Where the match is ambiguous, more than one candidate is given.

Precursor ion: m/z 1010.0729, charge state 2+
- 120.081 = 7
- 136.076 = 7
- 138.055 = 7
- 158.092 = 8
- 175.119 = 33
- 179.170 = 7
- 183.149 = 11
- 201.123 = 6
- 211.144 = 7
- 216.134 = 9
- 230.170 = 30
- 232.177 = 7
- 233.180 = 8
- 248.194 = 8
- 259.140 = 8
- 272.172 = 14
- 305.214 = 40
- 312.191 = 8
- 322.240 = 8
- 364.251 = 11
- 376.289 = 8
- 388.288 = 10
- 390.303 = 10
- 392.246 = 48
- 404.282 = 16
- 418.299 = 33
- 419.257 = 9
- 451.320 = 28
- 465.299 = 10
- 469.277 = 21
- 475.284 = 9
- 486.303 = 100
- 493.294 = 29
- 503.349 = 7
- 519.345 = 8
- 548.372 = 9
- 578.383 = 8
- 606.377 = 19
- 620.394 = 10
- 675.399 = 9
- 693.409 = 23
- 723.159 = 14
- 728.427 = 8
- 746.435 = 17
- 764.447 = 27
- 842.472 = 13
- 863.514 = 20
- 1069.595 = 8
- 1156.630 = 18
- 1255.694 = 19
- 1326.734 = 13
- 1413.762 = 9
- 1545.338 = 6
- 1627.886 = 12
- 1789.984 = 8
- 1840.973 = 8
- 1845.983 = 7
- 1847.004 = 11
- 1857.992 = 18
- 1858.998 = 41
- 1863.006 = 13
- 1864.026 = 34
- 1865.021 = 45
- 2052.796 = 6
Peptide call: [TMTpro]-STLSAVSLNNLEPITR
ID confidence: 0.99
Modified residues: a TMTpro tag on the N-terminus; Chemical formula: C81[13C]7H152N22[15N]2O29; Theoretical neutral mass: 2018.1333 Da; Precursor error: -1.0 ppm; Protein match: UBX domain-containing protein 2A (Ubxn2a, D3ZID8); Precursor neutral mass: 2018.131 Da
Fragment matches: y1-NH3 = 158.092, y1 = 175.119, internal-PI-CO = 183.149, internal-LS = 201.123, internal-PI = 211.144, y2-NH3 = 259.140, cleaved tag = 305.214, internal-PIT = 312.191, a1 = 364.251, b1 = 392.246, a2 = 465.299, y4-NH3 = 469.277, b2-H2O = 475.284, y4 = 486.303, b2 = 493.294, a3 = 578.383, b3 = 606.377, b4-H2O = 675.399, b4 = 693.409, y6 = 728.427, b5-H2O = 746.435, b5 = 764.447, y7 = 842.472, b6 = 863.514, y9 = 1069.595, y10 = 1156.630, y11 = 1255.694, y12 = 1326.734, y13 = 1413.762, y15 = 1627.886

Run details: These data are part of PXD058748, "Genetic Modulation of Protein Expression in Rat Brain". This sample is of Rattus norvegicus origin. The sample: material: whole brain. The enzyme used for digestion was trypsin. Data were collected with HCD fragmentation on Orbitrap Fusion.